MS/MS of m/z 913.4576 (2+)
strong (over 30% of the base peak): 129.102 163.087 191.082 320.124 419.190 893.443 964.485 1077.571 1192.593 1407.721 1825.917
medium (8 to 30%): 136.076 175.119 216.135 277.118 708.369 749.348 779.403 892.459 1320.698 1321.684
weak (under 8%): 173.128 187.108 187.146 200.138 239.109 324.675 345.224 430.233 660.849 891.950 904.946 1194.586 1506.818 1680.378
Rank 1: [Carbamyl]-FEVSKDLANAAYEAVR
Confidence in the match: 90%
Next best: none
PTMs: carbamylation on the N-terminus | Elemental formula: C80H124N22O27 | Theoretical neutral mass: 1824.9006 Da | Bonds covered: 12 of 15 | Protein match: Large ribosomal subunit protein eL8 (rpl7ae, A0A060HL12) | Protein positions: 9-24 | Protein's organism: Nitrososphaera viennensis | Measured neutral mass: 1824.901 Da
Explained peaks:
Imm-Y	136.076
a1+	163.087
y1+	175.119
VS internal	187.108
b1+	191.082
SK internal	216.135
b2+	320.124
y3+	345.224
b3+	419.190
VSKD internal	430.233
y12++	660.849
y6+	708.369
b6+	749.348
y7+	779.403
y8+	893.443
prec-NH3++	904.946
y9+	964.485
y10+	1077.571
y11+	1192.593
y12+	1320.698
y13+	1407.721
prec+	1825.917

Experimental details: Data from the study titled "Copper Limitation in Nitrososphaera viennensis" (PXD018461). Taxonomy: Nitrososphaera viennensis EN76. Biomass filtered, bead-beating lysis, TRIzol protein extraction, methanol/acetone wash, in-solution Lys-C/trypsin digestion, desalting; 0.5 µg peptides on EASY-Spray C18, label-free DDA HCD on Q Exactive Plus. The sample: strain: EN76; material: cells; treatment: copper limitation (TETA chelator); time: 13 days; extract: TRIzol protein extract. The sample was digested using trypsin. Acquired on Q Exactive Plus. Fragments with a clear isotope pattern were recalculated as singly charged ions.